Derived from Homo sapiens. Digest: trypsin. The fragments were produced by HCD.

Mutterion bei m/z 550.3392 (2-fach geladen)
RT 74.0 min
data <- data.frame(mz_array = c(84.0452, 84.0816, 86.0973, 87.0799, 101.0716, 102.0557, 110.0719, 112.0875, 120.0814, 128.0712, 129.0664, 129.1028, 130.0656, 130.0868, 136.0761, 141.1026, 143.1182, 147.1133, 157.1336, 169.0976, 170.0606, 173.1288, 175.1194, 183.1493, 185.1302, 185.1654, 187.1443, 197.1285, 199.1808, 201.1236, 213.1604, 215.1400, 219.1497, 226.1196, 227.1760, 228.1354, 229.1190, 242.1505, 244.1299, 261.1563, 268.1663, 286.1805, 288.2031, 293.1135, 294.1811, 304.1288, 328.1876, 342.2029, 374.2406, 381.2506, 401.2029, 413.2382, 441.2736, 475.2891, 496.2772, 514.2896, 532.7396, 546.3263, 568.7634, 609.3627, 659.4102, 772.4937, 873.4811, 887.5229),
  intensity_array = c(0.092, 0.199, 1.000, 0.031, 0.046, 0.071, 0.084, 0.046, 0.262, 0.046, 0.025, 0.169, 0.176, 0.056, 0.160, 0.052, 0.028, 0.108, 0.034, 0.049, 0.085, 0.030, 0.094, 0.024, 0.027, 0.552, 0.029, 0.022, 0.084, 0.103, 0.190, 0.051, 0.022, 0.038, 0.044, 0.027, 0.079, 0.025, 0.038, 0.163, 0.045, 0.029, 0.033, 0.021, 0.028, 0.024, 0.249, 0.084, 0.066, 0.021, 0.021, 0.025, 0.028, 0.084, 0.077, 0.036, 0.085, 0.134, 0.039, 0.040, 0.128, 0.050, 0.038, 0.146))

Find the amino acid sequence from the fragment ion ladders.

Precursor record: m/z 550.3392 | charge 2+ | neutral mass 1098.664 Da.

The y ladder begins at 19.018 (water plus a proton) and is read from the C-terminus:
y1 147.1133: +128.0955 = K
y2 261.1563: +114.0430 = N
y3 374.2406: +113.0843 = L/I
y4 475.2891: +101.0485 = T
y5 546.3263: +71.0372 = A
y6 659.4102: +113.0839 = L/I
y7 772.4937: +113.0835 = L/I
y8 887.5229: +115.0292 = D
Difference between MH+ and the last y ion: 212.15 = possibly L/I + V (order not shown)

Reading from the N-terminal end, the b series starts at a proton (1.007):
b2 213.1604: +212.1531 = possibly L/I + V (order not shown)
b3 328.1876: +115.0272 = D
b4 441.2736: +113.0860 = L/I

Sequence with mass gaps: <gap 212.1531>DLLATLNK. I and L are not distinguished.

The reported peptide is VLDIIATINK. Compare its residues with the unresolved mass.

212.1531: VL, 212.152 by calculation
Calculated mass 1098.665 Da; observed 1098.664 Da.

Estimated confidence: high
Matched peaks:
84.0816	K-NH3 immonium
86.0973	L/I immonium
129.1028	y1-H2O
130.0868	y1-NH3
147.1133	y1
157.1336	internal-IA-CO
185.1302	internal-IA
185.1654	a2
187.1443	internal-TI-CO
197.1285	internal-TI-H2O
199.1808	internal-II-CO
201.1236	internal-LD-CO
213.1604	b2
215.1400	internal-TI
227.1760	internal-II
228.1354	internal-IN
229.1190	internal-LD
244.1299	y2-NH3
261.1563	y2
328.1876	b3
342.2029	internal-LDI
374.2406	y3
413.2382	internal-DIIA
441.2736	b4
475.2891	y4
546.3263	y5
659.4102	y6
772.4937	y7
887.5229	y8